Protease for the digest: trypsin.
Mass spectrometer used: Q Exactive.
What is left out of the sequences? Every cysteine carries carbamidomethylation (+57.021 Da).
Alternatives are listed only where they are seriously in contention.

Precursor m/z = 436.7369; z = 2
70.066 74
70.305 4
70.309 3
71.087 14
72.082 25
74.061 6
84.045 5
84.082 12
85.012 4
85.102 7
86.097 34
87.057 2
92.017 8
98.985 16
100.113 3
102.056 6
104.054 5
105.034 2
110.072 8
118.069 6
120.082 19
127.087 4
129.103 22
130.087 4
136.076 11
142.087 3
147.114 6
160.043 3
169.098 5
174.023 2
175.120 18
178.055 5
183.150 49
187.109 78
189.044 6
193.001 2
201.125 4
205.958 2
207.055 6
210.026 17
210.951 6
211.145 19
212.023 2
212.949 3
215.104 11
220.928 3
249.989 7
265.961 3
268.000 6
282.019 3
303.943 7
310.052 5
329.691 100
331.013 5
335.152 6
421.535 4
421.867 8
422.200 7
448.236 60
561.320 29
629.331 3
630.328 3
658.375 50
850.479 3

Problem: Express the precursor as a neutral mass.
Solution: 871.459 Da, from (m/z − 1.00728) × 2.

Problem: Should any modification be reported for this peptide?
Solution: No reportable modification.

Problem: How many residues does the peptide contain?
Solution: It has 7 residues.

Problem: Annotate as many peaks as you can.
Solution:
70.066	P immonium
72.082	V immonium
86.097	L/I immonium
175.120	y1
183.150	internal PI-CO
187.109	a2
211.145	internal PI
215.104	b2
329.691	y5^2
335.152	y2
448.236	y3
561.320	y4
658.375	y5

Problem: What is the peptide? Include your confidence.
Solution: DVPILCR
Confidence: 0.98
Also possible: none in contention

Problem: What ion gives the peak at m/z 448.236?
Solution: Identity of m/z 448.236: y3 - the last 3 residues (LCR), charge 1+.

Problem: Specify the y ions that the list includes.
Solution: y1, y2, y3, y4 and y5.

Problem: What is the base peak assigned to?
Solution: m/z 329.691 represents y5^2, namely the last 5 residues (PILCR), charge 2+.